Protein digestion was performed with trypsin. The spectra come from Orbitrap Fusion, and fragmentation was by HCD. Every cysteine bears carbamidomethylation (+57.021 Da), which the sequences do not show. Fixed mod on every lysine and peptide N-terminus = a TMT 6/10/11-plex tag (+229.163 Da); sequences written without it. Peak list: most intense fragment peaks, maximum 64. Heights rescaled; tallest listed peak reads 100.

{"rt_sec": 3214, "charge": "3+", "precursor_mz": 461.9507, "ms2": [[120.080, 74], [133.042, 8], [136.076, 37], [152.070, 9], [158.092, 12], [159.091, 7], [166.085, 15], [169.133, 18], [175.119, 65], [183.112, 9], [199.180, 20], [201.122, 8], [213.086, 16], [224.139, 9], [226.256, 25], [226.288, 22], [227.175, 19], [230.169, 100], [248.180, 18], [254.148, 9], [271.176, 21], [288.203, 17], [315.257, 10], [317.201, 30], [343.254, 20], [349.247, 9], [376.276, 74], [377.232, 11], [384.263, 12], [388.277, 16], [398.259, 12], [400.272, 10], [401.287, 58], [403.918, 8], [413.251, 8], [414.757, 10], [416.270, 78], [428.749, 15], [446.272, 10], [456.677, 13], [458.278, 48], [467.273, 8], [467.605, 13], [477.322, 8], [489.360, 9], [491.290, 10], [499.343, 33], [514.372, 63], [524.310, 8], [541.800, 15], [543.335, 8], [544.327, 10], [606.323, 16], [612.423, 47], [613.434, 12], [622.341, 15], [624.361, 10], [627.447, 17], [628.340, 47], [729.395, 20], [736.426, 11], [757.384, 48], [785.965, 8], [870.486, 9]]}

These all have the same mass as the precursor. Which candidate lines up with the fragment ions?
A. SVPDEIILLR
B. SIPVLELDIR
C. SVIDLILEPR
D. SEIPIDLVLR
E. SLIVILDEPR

Selected: A, SVPDEIILLR. Ion matches (b and y): 10 for A, 3 for B, 3 for C, 3 for D and 2 for E.

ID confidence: high
Peaks accounted for: 175.119 y1 | 288.203 y2 | 401.287 y3 | 514.372 y4 | 627.447 y5 | 317.201 b1 | 416.270 b2 | 628.340 b4 | 757.384 b5 | 870.486 b6 | 158.092 y1-NH3 | 271.176 y2-NH3 | 384.263 y3-NH3 | 398.259 b2-H2O | 388.277 a2 | 729.395 a5 | 230.169 whole tag